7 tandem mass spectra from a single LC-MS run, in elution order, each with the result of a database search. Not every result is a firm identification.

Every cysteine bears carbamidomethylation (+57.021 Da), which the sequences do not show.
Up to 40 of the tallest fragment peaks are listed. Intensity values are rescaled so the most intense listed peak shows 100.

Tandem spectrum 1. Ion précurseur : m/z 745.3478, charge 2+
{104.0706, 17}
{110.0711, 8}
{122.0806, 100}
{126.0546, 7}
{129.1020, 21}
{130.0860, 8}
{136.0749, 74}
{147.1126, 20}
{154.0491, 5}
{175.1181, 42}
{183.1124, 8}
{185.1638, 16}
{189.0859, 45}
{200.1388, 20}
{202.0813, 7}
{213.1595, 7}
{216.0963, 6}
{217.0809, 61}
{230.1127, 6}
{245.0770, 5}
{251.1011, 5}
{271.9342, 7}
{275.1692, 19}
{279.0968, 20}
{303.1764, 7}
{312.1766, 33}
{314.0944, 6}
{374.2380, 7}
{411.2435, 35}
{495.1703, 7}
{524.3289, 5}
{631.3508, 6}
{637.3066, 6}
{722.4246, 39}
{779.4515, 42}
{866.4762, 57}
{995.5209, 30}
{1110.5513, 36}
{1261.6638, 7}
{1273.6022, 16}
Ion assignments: none made
Call: no confident match

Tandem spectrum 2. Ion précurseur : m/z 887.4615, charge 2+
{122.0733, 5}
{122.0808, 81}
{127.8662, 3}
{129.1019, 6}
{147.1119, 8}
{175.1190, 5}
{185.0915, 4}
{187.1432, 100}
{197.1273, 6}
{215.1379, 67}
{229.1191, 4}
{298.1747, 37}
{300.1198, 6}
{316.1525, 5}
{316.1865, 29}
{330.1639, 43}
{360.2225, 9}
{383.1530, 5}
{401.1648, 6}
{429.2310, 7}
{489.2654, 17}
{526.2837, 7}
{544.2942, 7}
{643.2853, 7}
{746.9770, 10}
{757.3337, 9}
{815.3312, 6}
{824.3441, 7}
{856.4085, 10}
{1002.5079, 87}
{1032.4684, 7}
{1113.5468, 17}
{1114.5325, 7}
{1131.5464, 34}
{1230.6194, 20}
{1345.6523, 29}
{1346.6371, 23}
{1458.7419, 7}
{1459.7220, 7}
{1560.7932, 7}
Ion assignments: none made
Call: no reliable match

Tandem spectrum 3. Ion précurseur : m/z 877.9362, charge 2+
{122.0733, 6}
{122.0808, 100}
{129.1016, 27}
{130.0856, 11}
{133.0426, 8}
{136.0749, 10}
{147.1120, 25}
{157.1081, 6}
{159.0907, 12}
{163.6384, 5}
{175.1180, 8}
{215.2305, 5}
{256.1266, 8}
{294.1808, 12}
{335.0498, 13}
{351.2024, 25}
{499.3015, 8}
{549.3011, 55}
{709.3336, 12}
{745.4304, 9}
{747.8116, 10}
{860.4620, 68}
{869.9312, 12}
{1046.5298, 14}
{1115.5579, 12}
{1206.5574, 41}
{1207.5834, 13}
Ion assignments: {"y1 +K": 147.1120, "y2 +F": 294.1808, "y3 +G": 351.2024, "y5 +PT": 549.3011, "y6 +C": 709.3336, "b4": 499.3015, "b6 +FV": 745.4304, "b7 +D": 860.4620, "b8 +W": 1046.5298, "b9 +C": 1206.5574, "y1-H2O": 129.1016, "y1-NH3": 130.0856, "int. PTG": 256.1266, "C(cam) immonium": 133.0426, "W immonium": 159.0907}
Call: RTIQFVDWCPTGFK, probability 0.90
Precursor mass error: -1.8 ppm
Matched intensity: 63%

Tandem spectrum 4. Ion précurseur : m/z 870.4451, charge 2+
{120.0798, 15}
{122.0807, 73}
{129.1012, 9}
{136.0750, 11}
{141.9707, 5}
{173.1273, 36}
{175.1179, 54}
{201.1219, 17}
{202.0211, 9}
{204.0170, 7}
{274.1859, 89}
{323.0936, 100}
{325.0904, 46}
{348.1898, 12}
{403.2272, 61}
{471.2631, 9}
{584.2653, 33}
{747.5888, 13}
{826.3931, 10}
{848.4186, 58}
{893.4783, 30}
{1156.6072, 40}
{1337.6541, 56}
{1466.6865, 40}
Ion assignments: {"y1 +R": 175.1179, "y2 +V": 274.1859, "y3 +E": 403.2272, "y10": 1156.6072, "b2 +TV": 201.1219, "b3 +F": 348.1898, "b5 +VD(+21.98)": 584.2653, "b7 +LE": 826.3931, "b12": 1337.6541, "b13 +E": 1466.6865, "a2": 173.1273, "F immonium": 120.0798}
Call: TVFVDLEPTVVDEVR plus a sodium ion in place of a proton (+21.982 Da), site not determined, probability 0.90

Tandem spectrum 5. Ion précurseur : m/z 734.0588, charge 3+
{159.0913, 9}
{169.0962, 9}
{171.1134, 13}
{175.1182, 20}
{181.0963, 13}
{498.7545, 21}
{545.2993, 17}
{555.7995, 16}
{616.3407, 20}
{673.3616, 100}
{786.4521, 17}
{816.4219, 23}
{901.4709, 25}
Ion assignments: {"y1 +R": 175.1182, "y5": 616.3407, "y6 +G": 673.3616, "y7 +L": 786.4521, "y8 +D": 901.4709, "b8": 816.4219, "int. AV": 171.1134}
Call: IPSAVGYQPTLATDLGGLQE(+14.02)R, probability 0.35; else something unlisted, probability 0.65

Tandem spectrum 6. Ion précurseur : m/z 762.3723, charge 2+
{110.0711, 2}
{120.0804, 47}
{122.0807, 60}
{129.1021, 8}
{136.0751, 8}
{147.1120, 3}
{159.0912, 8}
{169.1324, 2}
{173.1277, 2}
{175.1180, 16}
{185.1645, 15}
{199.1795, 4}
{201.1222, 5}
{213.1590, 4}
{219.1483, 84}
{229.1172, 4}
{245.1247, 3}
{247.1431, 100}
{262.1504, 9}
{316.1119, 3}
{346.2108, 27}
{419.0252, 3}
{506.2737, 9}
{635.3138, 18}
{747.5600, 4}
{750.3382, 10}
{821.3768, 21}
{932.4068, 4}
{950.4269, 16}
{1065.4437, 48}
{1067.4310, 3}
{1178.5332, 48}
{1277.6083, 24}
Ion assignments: {"y1 +R": 175.1180, "y2 +S": 262.1504, "y4 +ML": 506.2737, "y5 +E": 635.3138, "y6 +D": 750.3382, "y7 +A": 821.3768, "y8 +E": 950.4269, "y9 +D": 1065.4437, "y10 +I": 1178.5332, "y11 +V": 1277.6083, "y2-NH3": 245.1247, "y8-H2O": 932.4068, "int. DEA": 316.1119}
Call: MLVIDEADEMLSR isolated at M+2, probability 0.99
Matched intensity: 37%

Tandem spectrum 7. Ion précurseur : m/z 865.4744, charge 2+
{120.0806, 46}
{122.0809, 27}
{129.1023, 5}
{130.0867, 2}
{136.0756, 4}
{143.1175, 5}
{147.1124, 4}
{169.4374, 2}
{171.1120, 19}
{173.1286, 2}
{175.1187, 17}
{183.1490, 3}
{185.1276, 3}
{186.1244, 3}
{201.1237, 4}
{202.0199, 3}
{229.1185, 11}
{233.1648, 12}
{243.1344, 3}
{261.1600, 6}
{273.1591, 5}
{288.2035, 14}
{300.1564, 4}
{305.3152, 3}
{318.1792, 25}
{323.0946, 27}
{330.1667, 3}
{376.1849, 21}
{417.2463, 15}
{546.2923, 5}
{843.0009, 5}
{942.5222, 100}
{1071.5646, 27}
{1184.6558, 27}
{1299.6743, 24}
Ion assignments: {"y1 +R": 175.1187, "y3 +E(+14.02)V": 417.2463, "y8": 942.5222, "y9 +E": 1071.5646, "y10 +L": 1184.6558, "y11 +D": 1299.6743, "b2 +AV": 171.1120, "b3 +F": 318.1792, "b5 +LD": 546.2923, "a2": 143.1175, "int. TV-CO": 173.1286, "int. TV": 201.1237, "int. LD": 229.1185, "int. FL-CO": 233.1648, "int. LE": 243.1344, "int. FL": 261.1600, "int. FLD": 376.1849, "F immonium": 120.0806}
Call: AVFLDLEPTVIDE(+14.02)VR, probability 0.75; else AVFLDLEPTVID(+14.02)EVR, probability 0.05; else something unlisted, probability 0.20
Too few site-determining ions to place the modification firmly.

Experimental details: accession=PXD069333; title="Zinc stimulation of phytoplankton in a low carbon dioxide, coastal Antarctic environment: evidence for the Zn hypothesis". The sample: organism: marine phytoplankton community (marine metagenome); material: seawater particulate biomass on GFF filter; setting: coastal Antarctic surface ocean, shipboard incubation; treatment: iron. The proteins underwent trypsin digestion. Data were collected on Orbitrap Fusion.